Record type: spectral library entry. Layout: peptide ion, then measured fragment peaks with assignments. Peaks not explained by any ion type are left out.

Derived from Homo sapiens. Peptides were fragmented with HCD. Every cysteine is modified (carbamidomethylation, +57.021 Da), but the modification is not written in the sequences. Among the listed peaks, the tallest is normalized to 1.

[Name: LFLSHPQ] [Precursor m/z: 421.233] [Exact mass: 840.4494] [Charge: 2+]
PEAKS
mass=244.130, I=1.000, label=y2 / mass=233.166, I=0.982, label=a2 / mass=581.307, I=0.827, label=y5 / mass=120.081, I=0.777, label=imm. F / mass=338.183, I=0.444, label=LSH internal / mass=728.375, I=0.426, label=y6 / mass=468.222, I=0.243, label=y4 / mass=261.161, I=0.242, label=b2 / mass=320.173, I=0.207, label=LSH-H2O internal / mass=110.072, I=0.194, label=imm. H /
mass=485.253, I=0.168, label=FLSH internal / mass=381.189, I=0.167, label=y3 / mass=147.077, I=0.098, label=y1 / mass=363.179, I=0.090, label=y3-H2O / mass=235.120, I=0.061, label=HP internal / mass=225.099, I=0.055, label=SH internal / mass=197.104, I=0.046, label=SH-CO internal / mass=563.295, I=0.042, label=y5-H2O / mass=227.103, I=0.035, label=y2-NH3 / mass=173.129, I=0.020, label=LS-CO internal /
mass=130.051, I=0.019, label=y1-NH3 / mass=710.364, I=0.013, label=y6-H2O / mass=207.088, I=0.013, label=SH-H2O internal / mass=201.124, I=0.011, label=LS internal
//
Estimated confidence: 99%

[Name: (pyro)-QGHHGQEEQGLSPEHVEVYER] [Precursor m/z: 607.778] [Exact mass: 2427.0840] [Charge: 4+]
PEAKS
mass=110.071, I=1.000, label=imm. H / mass=579.281, I=0.454, label=y9^2+ / mass=695.334, I=0.422, label=y5 / mass=622.797, I=0.415, label=y10^2+ / mass=466.235, I=0.368, label=y7^2+ / mass=794.403, I=0.330, label=y6 / mass=886.345, I=0.309, label=b8 / mass=379.155, I=0.304, label=b7^2+ / mass=628.255, I=0.282, label=b6 / mass=443.675, I=0.275, label=b8^2+ /
mass=707.849, I=0.274, label=y12^2+ / mass=101.071, I=0.272, label=imm. Q / mass=102.055, I=0.239, label=imm. E / mass=175.119, I=0.237, label=y1 / mass=314.632, I=0.220, label=b6^2+ / mass=763.365, I=0.215, label=y13-NH3^2+ / mass=443.179, I=0.191, label=b4 / mass=1157.559, I=0.182, label=y9 / mass=186.087, I=0.156, label=GQ internal / mass=566.290, I=0.154, label=y4 /
mass=452.187, I=0.139, label=HGQE internal / mass=467.226, I=0.128, label=y3 / mass=201.123, I=0.114, label=LS internal / mass=500.200, I=0.111, label=b5 / mass=435.162, I=0.110, label=b8-NH3^2+ / mass=507.703, I=0.105, label=b9^2+ / mass=370.641, I=0.103, label=b7-NH3^2+ / mass=415.183, I=0.103, label=a4 / mass=229.117, I=0.102, label=VE internal
//
Estimated confidence: 99%

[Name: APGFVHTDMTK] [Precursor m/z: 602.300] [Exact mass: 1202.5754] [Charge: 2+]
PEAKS
mass=732.343, I=1.000, label=y6 / mass=129.104, I=0.929, label=y1-H2O / mass=595.289, I=0.773, label=y5 / mass=1035.507, I=0.767, label=y9 / mass=141.104, I=0.576, label=a2 / mass=302.154, I=0.540, label=PGF internal / mass=345.197, I=0.540, label=a4 / mass=147.115, I=0.526, label=y1 / mass=831.419, I=0.519, label=y7 / mass=379.205, I=0.511, label=y3 /
mass=714.333, I=0.479, label=y6-H2O / mass=130.088, I=0.309, label=y1-NH3 / mass=566.788, I=0.298, label=y10^2+ / mass=472.262, I=0.261, label=b5 / mass=120.083, I=0.255, label=imm. F / mass=518.261, I=0.240, label=y9^2+ / mass=978.491, I=0.220, label=y8 / mass=248.165, I=0.198, label=y2 / mass=169.100, I=0.188, label=b2 / mass=226.123, I=0.182, label=b3 /
mass=609.330, I=0.180, label=b6 / mass=494.230, I=0.156, label=y4 / mass=373.189, I=0.146, label=b4 / mass=110.074, I=0.122, label=imm. H
//
Estimated confidence: 99%